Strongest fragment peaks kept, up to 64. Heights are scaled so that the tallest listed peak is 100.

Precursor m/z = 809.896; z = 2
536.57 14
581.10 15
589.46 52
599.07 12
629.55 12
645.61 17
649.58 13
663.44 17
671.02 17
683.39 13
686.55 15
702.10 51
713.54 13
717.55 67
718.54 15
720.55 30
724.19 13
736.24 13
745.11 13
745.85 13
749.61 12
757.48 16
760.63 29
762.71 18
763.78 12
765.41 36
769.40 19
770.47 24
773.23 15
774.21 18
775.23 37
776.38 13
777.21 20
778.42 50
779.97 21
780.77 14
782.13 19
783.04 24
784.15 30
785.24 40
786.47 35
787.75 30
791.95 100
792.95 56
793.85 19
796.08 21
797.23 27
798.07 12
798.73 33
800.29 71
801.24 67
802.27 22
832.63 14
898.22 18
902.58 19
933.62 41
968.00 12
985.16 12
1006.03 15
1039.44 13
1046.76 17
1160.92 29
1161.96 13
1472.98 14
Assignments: y5 at 589.46, y6 at 717.55, y7 at 832.63, y8 at 933.62, y9 at 1046.76, y10++ at 581.10, y11++ at 645.61, y12++ at 702.10, b6 at 686.55, b8 at 902.58, b7-NH3 at 770.47, y6 M+1 at 718.54
Interpretation: SELENLTDKPSEEK
ID confidence: 99%
Molecular formula: C67H111N17O29 | Protein match: Uncharacterized protein (SELMODRAFT_443333, D8S0I6) | Residues: 304-317 | Species: Selaginella moellendorffii | Measured neutral mass: 1617.777 Da | Stretches of unproven order: S1-E2, P10-K14

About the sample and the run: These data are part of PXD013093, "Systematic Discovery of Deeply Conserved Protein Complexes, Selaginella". The sample originates from Selaginella moellendorffii. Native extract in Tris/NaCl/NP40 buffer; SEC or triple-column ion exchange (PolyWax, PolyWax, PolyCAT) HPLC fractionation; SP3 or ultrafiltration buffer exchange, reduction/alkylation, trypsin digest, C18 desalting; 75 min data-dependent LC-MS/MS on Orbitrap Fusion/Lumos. Recorded for this sample: run type: fraction series; material: green tissue; extract: native protein extract, size exclusion chromatography; fraction: SEC fraction 04. Digestion protease: trypsin. The peptides were measured on Orbitrap Fusion Lumos. Fragment masses are of low resolution, good to about 0.5 m/z.